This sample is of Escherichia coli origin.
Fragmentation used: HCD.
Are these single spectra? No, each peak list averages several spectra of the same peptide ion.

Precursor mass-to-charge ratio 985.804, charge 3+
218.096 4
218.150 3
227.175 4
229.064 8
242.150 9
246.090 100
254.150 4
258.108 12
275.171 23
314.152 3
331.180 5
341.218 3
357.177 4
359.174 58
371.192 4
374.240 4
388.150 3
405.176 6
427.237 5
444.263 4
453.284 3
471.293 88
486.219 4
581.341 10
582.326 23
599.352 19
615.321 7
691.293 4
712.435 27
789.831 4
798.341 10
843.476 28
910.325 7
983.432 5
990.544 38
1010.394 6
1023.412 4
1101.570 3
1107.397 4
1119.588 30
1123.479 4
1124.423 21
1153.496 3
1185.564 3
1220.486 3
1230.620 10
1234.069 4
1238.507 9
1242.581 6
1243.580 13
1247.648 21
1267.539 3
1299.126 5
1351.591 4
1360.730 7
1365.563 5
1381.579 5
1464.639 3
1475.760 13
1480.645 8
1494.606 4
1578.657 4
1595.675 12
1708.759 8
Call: MNIIN(deam)GGEHADNNVDIQEFMIQPVGAK, probability 0.90; else MNIINGGEHADN(deam)NVDIQEFMIQPVGAK, probability 0.05
The fragments leave the site open.
Modified residues: deamidation on N5
Theoretical neutral mass: 2954.3902 Da
Intensity explained: 84%
Backbone bonds with an ion: 18 of 26
Protein's organism: Escherichia coli
Order not shown by the fragments: M1-N2, N5-D11, A26-K27
Fragment matches (first sequence):
218.096 4 a2
218.150 3 y2
227.175 4 internal II
229.064 8 b2-NH3
242.150 9 internal IQ
246.090 100 b2
254.150 4 internal PVG
258.108 12 internal QE
275.171 23 y3
314.152 3 none
331.180 5 a3
341.218 3 internal NII
357.177 4 internal DIQ
359.174 58 b3
371.192 4 internal IQE
374.240 4 y4
388.150 3 none
405.176 6 internal QEF
427.237 5 none
444.263 4 none
453.284 3 none
471.293 88 y5
486.219 4 internal DIQE
581.341 10 none
582.326 23 y6-NH3
599.352 19 y6
615.321 7 y11-H2O(2+)
691.293 4 b13(2+)
712.435 27 y7
789.831 4 b15-NH3(2+)
798.341 10 b15(2+)
843.476 28 y8
910.325 7 none
983.432 5 b18(2+)
990.544 38 y9
1010.394 6 none
1023.412 4 none
1101.570 3 y10-H2O
1107.397 4 none
1119.588 30 y10
1123.479 4 none
1124.423 21 none
1153.496 3 b11
1185.564 3 none
1220.486 3 none
1230.620 10 y11-NH3
1234.069 4 none
1238.507 9 none
1242.581 6 y23(2+)
1243.580 13 none
1247.648 21 y11
1267.539 3 b12
1299.126 5 y24(2+)
1351.591 4 none
1360.730 7 y12
1365.563 5 none
1381.579 5 b13
1464.639 3 none
1475.760 13 y13
1480.645 8 b14
1494.606 4 none
1578.657 4 b15-NH3
1595.675 12 b15
1708.759 8 b16